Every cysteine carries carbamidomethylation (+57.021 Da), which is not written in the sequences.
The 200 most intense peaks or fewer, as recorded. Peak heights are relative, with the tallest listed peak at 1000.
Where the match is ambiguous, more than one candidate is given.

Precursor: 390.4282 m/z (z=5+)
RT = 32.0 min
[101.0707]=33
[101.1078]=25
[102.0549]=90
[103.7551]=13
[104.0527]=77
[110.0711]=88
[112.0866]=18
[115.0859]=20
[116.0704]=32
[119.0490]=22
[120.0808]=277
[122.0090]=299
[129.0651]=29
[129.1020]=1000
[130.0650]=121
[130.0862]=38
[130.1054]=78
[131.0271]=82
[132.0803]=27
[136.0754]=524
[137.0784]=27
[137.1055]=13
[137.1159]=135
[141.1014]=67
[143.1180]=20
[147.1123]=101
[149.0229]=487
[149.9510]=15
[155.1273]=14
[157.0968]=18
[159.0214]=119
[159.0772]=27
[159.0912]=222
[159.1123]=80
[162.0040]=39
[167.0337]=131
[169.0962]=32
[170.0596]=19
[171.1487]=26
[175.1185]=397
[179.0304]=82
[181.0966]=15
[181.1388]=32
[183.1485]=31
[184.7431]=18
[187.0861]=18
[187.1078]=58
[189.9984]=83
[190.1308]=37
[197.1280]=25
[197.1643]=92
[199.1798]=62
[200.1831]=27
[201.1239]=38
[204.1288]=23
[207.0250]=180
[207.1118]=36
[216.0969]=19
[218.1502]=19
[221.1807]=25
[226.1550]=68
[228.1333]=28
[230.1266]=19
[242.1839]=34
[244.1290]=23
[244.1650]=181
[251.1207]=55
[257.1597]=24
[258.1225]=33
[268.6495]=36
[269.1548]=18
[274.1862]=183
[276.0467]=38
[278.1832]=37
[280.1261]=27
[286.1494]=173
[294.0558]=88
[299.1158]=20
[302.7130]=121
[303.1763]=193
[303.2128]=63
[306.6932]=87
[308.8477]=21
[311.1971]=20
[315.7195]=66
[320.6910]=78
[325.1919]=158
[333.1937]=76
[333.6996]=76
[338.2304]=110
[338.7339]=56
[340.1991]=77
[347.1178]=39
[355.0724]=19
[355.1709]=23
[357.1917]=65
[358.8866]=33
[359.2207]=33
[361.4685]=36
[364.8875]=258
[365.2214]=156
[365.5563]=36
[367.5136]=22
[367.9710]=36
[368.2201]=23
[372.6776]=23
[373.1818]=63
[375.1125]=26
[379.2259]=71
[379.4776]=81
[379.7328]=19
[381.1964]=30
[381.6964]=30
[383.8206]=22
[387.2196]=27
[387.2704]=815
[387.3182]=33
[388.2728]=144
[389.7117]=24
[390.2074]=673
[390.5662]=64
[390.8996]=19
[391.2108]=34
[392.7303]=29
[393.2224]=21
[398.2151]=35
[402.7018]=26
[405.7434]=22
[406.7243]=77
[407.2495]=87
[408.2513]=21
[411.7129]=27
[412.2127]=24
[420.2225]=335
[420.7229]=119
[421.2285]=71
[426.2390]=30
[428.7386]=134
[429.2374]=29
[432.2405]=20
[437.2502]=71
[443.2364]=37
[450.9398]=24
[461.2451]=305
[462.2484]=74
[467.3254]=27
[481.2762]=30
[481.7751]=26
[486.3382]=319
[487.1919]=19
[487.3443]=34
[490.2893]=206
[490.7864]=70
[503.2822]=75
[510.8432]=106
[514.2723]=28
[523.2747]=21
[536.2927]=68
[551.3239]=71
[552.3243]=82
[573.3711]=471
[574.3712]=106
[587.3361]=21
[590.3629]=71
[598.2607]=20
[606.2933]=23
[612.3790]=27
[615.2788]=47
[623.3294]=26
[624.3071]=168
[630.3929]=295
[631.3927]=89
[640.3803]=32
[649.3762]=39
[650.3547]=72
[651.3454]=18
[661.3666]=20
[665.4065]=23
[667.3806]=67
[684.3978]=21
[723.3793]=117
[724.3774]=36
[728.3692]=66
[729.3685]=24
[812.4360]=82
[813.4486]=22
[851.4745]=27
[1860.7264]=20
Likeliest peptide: KLKAWNDIKKVYASQR (secure, 99%)
Modifications: none
Calculated mass: 1947.1054 Da
Precursor mass error: -0.4 ppm
Intensity explained: 25%
Cleavages seen: 10 of 15
Protein: Large ribosomal subunit protein uL4 (RPL4, P36578)
Protein's organism: Homo sapiens
Neutral mass: 1947.105 Da
Peaks accounted for:
ion	m/z
immonium Y	136.0754
y1	175.1185
b7-NH3^2+	420.2225
y4	461.2451
y9^3+	364.8875
immonium W	159.0912
y8^2+	490.2893
y2	303.1763
y2-NH3	286.1494
y5	624.3071
y9^3+ iso1	365.2214
b7^2+	428.7386
b7-NH3^2+ iso1	420.7229
y6	723.3793
y4 iso1	462.2484
b7-NH3^2+ iso2	421.2285
y8^2+ iso1	490.7864
y3-NH3	373.1818
y4-H2O	443.2364
y6 iso1	724.3774
y9^3+ iso2	365.5563
b2	242.1839
immonium Q	101.0707
y8-H2O^2+	481.2762
y7^2+	426.2390
b7^2+ iso1	429.2374
y7	851.4745
immonium Y iso1	137.0784
y8-H2O^2+ iso1	481.7751
a1	101.1078
y5-H2O	606.2933
y11^2+	661.3666
internal AWND	487.1919
immonium R-NH3	112.0866

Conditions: The sample was obtained from Homo sapiens. The protease used was trypsin. Fragmentation used: HCD.